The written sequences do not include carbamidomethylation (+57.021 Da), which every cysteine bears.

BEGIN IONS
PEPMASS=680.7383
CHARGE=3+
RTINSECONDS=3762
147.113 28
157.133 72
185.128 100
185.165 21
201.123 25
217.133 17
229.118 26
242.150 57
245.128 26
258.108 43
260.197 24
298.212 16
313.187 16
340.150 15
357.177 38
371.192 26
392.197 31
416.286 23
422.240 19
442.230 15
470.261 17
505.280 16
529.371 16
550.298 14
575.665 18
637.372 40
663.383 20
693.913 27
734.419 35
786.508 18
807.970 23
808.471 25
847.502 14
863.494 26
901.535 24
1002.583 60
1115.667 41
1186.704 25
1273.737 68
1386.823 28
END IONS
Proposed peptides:
1. LAIQEVISALTDEKIGVIK | 99%
Modified residues: none; Calculated mass: 2039.1878 Da; Share of listed intensity explained: 77%; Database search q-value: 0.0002; From protein: Acetate kinase (ackA, O52594); Protein positions: 62-80; Protein's organism: Acetivibrio thermocellus
Identified fragments: 147.113 -> y1 | 260.197 -> y2 | 416.286 -> y4 | 529.371 -> y5 | 786.508 -> y7 | 901.535 -> y8 | 1002.583 -> y9 | 1115.667 -> y10 | 1186.704 -> y11 | 1273.737 -> y12 | 637.372 -> y12²⁺ | 1386.823 -> y13 | 693.913 -> y13²⁺ | 807.970 -> y15²⁺ | 185.128 -> b2 | 298.212 -> b3 | 157.133 -> a2 | 201.123 -> int. IS | 229.118 -> int. EV | 242.150 -> int. IQ | 258.108 -> int. QE | 313.187 -> int. AIQ | 357.177 -> int. QEV | 371.192 -> int. IQE | 442.230 -> int. AIQE | 470.261 -> int. IQEV | 808.471 -> y15²⁺ isotope

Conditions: Experimental condition: organism: SEM1b microbial consortium (Ruminiclostridium thermocellum, Coprothermobacter proteolyticus, Methanothermobacter thermautotrophicus and others); material: cells from culture; medium: spruce cellulose medium; time: 23 h. The digestion used trypsin. The mass spectrometer used was Q Exactive, with HCD as the fragmentation method.